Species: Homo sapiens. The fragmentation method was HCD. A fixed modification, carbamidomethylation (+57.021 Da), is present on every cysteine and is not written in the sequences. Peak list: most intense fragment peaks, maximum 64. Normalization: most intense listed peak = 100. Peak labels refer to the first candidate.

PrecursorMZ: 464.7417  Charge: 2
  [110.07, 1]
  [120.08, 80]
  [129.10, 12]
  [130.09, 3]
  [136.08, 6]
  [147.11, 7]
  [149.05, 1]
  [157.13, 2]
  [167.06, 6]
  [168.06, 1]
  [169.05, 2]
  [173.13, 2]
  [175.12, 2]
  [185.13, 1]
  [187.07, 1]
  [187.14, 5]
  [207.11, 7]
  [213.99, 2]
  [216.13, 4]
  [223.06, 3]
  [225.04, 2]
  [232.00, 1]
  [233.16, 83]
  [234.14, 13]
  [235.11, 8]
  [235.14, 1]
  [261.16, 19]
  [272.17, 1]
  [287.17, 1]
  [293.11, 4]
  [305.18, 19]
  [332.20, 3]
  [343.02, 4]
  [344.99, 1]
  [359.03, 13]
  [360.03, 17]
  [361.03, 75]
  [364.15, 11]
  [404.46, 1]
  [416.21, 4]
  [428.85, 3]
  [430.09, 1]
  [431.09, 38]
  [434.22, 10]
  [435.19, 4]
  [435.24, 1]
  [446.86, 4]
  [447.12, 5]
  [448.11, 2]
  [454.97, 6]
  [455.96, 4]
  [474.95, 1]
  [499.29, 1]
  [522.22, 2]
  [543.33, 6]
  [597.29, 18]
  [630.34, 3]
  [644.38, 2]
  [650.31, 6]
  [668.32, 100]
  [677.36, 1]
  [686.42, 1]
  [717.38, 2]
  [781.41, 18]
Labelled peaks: 147.11 (y1 +K) | 234.14 (y2 +S) | 305.18 (y3 +A) | 434.22 (y4 +E) | 597.29 (y5 +Y) | 668.32 (y6 +A) | 781.41 (y7 +L) | 261.16 (b2 +FL) | 332.20 (b3 +A) | 129.10 (y1-H2O) | 130.09 (y1-NH3) | 216.13 (y2-H2O) | 287.17 (y3-H2O) | 416.21 (y4-H2O) | 650.31 (y6-H2O) | 233.16 (a2) | 157.13 (int. LA-CO) | 185.13 (int. LA) | 207.11 (int. AY-CO) | 235.11 (int. AY) | 293.11 (int. YE) | 364.15 (int. AYE) | 435.19 (int. AYEA) | 120.08 (Imm-F) | 136.08 (Imm-Y)
Assignment: FLAYEASK, almost certain, 99%
Modified residues: none
Calculated mass: 927.4702 Da
Precursor error: -1.4 ppm
Matched intensity: 66%
Taxon: Homo sapiens
Observed mass: 927.469 Da
Order taken from the database: none